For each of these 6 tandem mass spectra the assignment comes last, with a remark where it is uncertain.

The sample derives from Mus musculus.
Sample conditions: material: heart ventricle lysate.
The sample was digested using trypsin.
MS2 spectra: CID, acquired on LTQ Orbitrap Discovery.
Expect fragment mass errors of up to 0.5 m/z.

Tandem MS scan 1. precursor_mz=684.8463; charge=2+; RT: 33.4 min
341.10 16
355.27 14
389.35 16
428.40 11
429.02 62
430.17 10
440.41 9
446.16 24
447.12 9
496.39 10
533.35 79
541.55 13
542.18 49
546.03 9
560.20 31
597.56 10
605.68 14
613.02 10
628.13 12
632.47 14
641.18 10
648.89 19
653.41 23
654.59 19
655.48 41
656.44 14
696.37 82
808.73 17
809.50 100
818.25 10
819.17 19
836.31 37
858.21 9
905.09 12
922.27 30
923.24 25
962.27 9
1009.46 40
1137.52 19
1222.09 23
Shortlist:
#1 (+57.02)-SSQSLLYSGNQK: 65%
Marked peaks: 389.35 is y3; 429.02 is b4-H2O; 446.16 is y4; 533.35 is y5; 542.18 is b5-H2O; 560.20 is b5; 613.02 is y11++; 696.37 is y6; 809.50 is y7; 818.25 is b7-H2O; 836.31 is b7; 922.27 is y8; 962.27 is b9-H2O; 1009.46 is y9; 1137.52 is y10

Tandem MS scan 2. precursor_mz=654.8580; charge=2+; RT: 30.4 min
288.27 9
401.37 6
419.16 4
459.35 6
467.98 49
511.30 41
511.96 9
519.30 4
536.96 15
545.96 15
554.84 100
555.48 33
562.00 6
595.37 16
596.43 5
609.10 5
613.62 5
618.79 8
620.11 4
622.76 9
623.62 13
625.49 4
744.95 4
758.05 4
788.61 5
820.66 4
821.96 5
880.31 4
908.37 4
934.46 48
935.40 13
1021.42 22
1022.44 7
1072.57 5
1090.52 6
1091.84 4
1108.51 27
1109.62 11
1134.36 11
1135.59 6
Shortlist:
#1 TVSSPNQH(+57.02)LLR: 75%
Marked peaks: 288.27 is y2 or b3; 401.37 is y3; 419.16 is y6++; 467.98 is y7++; 511.30 is y8++ or b9++; 545.96 is y9-H2O++; 554.84 is y9++; 595.37 is y4; 596.43 is y4 13C; 880.31 is a8; 908.37 is b8; 934.46 is y7; 935.40 is y7 13C; 1021.42 is y8 or b9; 1090.52 is y9-H2O; 1108.51 is y9; 1109.62 is y9 13C; 1134.36 is b10

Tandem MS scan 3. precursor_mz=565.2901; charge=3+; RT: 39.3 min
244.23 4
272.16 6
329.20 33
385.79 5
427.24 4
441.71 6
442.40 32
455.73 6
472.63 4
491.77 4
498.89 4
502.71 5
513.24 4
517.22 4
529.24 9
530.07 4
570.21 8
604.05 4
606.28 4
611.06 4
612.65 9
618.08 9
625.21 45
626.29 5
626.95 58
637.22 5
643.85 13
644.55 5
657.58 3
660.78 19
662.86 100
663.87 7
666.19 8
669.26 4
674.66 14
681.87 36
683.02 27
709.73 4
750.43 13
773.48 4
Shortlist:
#1 (+57.02)-SNQHLIC(+57.02)DNLLPGR: 40%
#2 SNQH(+57.02)LIC(+57.02)DNLLPGR: 30%
The doubt is over which residue is modified.
Marked peaks, taking the likeliest candidate: 329.20 is y3; 442.40 is y4; 455.73 is b7++; 513.24 is b8++; 529.24 is y9++; 570.21 is b9++; 618.08 is b10-H2O++; 626.95 is b10++; 637.22 is b5; 750.43 is b6

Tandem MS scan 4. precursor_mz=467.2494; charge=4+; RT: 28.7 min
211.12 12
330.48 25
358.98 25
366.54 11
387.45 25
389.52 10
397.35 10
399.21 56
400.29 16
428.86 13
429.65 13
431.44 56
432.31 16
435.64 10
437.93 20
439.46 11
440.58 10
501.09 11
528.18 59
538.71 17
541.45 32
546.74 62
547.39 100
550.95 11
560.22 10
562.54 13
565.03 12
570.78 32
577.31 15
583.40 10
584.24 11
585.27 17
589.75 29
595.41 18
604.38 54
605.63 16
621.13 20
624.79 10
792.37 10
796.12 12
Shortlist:
#1 (+57.02)-VKTDRPLPENPYHSR: 50%
#2 VKTDRPLPE(+57.02)NPYHSR: 15%
#3 VKTD(+57.02)RPLPENPYHSR: 5%
The doubt is over which residue is modified.
Marked peaks, taking the likeliest candidate: 387.45 is y6++; 399.21 is y3; 400.29 is y3 13C; 501.09 is b4; 528.18 is y13+++; 547.39 is b9++; 570.78 is y14+++; 595.41 is b10-H2O++; 604.38 is b10++; 605.63 is y10++

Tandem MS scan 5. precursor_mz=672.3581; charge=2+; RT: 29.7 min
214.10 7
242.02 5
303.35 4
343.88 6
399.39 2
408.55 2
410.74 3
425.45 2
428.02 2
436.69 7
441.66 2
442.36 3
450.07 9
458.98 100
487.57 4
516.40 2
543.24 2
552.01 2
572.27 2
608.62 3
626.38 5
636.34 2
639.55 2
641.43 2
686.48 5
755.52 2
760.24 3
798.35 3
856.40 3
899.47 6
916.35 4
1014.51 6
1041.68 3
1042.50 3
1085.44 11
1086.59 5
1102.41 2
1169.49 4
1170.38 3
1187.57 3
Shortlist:
#1 (+57.02)-ALADTENLRQR: 70%
Marked peaks: 214.10 is a2; 242.02 is b2; 428.02 is b4; 450.07 is y7-H2O++ or y7-NH3++; 458.98 is y3 or y7++; 516.40 is y8++; 572.27 is y4; 686.48 is y5; 798.35 is y6-NH3; 899.47 is y7-NH3; 916.35 is y7; 1014.51 is y8-NH3; 1085.44 is y9-NH3; 1086.59 is y9-NH3 13C; 1102.41 is y9; 1169.49 is b10; 1170.38 is b10 13C

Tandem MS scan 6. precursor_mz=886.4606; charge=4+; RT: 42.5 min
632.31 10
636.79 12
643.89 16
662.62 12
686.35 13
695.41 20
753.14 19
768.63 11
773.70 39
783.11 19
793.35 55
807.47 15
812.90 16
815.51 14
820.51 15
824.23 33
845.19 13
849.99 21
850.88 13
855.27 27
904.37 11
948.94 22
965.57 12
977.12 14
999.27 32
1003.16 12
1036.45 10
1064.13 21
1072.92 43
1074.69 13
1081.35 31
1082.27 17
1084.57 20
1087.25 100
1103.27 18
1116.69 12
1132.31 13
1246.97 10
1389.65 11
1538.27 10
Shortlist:
#1 (+57.02)-LIPHNPNAGLSDLM(+15.99)TNPVPVPEVQEKFQEQK: 25%
#2 LIPH(+57.02)NPNAGLSDLM(+15.99)TNPVPVPEVQEKFQEQK: 10%
The doubt is over which residue is modified.
Marked peaks, taking the likeliest candidate: 632.31 is b5; 643.89 is b12++; 695.41 is y11++; 753.14 is y19+++; 773.70 is b14++; 793.35 is y13++; 807.47 is y6; 815.51 is b15-H2O++ or a7; 820.51 is y21+++; 824.23 is b15++; 948.94 is y16++; 999.27 is y17++; 1072.92 is y18++; 1084.57 is b10; 1087.25 is y29+++; 1389.65 is y11